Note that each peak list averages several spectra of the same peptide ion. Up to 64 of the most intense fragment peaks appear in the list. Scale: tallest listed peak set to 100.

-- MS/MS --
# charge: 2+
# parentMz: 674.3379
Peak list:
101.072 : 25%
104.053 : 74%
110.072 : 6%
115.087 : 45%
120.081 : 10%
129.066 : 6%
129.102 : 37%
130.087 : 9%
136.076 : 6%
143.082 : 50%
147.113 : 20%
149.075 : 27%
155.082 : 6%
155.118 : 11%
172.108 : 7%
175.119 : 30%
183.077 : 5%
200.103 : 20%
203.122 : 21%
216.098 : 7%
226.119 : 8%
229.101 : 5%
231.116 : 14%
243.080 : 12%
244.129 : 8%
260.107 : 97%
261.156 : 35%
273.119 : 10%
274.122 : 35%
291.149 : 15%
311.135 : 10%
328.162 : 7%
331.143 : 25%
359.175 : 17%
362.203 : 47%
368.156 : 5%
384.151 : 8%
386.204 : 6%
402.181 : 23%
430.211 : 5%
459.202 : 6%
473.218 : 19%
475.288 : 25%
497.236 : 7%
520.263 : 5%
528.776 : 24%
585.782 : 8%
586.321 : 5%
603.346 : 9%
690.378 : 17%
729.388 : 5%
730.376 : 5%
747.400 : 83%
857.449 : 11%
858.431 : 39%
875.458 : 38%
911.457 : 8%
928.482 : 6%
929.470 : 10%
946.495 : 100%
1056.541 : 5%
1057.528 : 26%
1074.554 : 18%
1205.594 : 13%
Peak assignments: 101.072 is imm Q | 104.053 is imm M | 115.087 is a1 | 129.102 is y1-H2O | 130.087 is y1-NH3 | 143.082 is b1 | 147.113 is y1 | 172.108 is int(QA-CO) | 200.103 is int(QA) | 216.098 is int(SQ) | 244.129 is y2-NH3 | 260.107 is int(MQ) | 261.156 is y2 | 273.119 is int(QGS) | 274.122 is b2 | 328.162 is int(QAQ) | 331.143 is int(MQA) | 362.203 is y3 | 386.204 is int(GSQL) | 402.181 is b3 | 459.202 is int(MQAQ) | 473.218 is b4 | 475.288 is y4 | 528.776 is y10-H2O^2+ | 586.321 is y5-NH3 | 603.346 is y5 | 690.378 is y6 | 729.388 is y7-H2O | 730.376 is y7-NH3 | 747.400 is y7 | 857.449 is y8-H2O | 858.431 is y8-NH3 | 875.458 is y8 | 928.482 is y9-H2O | 929.470 is y9-NH3 | 946.495 is y9 | 1056.541 is y10-H2O | 1057.528 is y10-NH3 | 1074.554 is y10 | 1205.594 is y11
Best candidate: [Carbamyl]-VMQAQGSQLTNK (99%)
Calculated monoisotopic mass: 1346.6612 Da; Matched intensity: 81%; Protein: Serine hydroxymethyltransferase (glyA, P0A825); Order taken from the database: none

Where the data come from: The origin of the sample is Escherichia coli. Fragmentation used: HCD.